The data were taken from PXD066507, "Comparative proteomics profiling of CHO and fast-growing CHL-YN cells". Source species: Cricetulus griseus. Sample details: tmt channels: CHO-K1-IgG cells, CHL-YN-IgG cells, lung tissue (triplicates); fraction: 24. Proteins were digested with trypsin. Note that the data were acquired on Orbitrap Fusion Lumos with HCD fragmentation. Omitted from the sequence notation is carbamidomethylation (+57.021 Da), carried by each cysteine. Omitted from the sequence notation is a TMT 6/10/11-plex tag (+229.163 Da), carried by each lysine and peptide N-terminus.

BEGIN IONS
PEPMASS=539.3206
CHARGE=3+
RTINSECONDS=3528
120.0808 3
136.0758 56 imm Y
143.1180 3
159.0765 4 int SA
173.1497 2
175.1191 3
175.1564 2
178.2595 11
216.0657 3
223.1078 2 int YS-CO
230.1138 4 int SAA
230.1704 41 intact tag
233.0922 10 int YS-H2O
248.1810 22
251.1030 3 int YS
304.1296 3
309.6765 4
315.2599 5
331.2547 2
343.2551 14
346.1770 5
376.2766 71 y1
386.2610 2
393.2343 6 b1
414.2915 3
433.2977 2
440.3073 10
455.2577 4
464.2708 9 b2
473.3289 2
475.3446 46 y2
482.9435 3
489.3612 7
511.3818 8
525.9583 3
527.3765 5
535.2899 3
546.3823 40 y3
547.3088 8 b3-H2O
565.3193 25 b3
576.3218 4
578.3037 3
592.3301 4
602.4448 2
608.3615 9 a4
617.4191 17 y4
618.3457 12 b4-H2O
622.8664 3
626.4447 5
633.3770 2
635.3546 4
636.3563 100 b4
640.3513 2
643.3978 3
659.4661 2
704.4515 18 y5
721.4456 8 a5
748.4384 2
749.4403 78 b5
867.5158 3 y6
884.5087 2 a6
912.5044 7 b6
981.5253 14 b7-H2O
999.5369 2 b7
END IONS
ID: YATALYSAAVK
P(correct): 99%
Elemental formula: C70[13C]8H124N14[15N]2O20
Calculated mass: 1614.9387 Da
Mass error: +0.8 ppm
Backbone bonds with an ion: 10 of 10
Residues whose order the peaks leave open: none